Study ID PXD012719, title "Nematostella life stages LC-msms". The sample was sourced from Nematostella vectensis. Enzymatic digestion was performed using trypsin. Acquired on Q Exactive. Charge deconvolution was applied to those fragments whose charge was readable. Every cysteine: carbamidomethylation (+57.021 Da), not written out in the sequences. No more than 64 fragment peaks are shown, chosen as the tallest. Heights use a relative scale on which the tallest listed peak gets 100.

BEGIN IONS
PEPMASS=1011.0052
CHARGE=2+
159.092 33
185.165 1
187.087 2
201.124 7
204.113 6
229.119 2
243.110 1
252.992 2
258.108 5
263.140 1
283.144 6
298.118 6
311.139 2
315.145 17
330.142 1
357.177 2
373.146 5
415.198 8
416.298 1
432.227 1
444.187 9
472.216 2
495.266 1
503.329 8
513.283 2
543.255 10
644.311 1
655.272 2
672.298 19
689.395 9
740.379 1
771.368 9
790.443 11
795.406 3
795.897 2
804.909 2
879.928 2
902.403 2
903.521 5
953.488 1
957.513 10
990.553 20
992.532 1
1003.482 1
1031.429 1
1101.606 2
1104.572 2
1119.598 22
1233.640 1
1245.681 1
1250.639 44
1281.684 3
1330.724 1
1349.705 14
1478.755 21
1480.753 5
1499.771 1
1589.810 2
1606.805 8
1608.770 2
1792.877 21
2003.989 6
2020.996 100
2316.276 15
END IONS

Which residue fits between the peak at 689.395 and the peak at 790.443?
Subtraction gives 101.048, which matches the residue mass of threonine (T) (101.048).

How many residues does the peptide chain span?
17 amino acid residues.

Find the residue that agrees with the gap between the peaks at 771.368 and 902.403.
The gap comes to 131.035. The residue that fits is methionine (M), residue mass 131.040.

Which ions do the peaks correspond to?
159.092 → imm. W
201.124 → a2
229.119 → b2
258.108 → int QE
315.145 → int WQ
357.177 → int QEV
415.198 → b3
416.298 → y3
444.187 → int WQE
503.329 → y4
543.255 → b4
655.272 → b5-NH3
672.298 → b5
689.395 → y6
771.368 → b6
790.443 → y7
795.406 → y14-NH3++
902.403 → b7
903.521 → y8
953.488 → y16++
990.553 → y9
1101.606 → y10-H2O
1119.598 → y10
1250.639 → y11
1349.705 → y12
1478.755 → y13
1606.805 → y14
1792.877 → y15
2020.996 → parent

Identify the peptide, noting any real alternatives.
DIWQEVMESLTGESLRK
Probability: 99%
Competing matches: n/a

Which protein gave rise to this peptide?
Acid phosphatase (NEMVEDRAFT_v1g239170, A7RLP2), residues 331 to 347.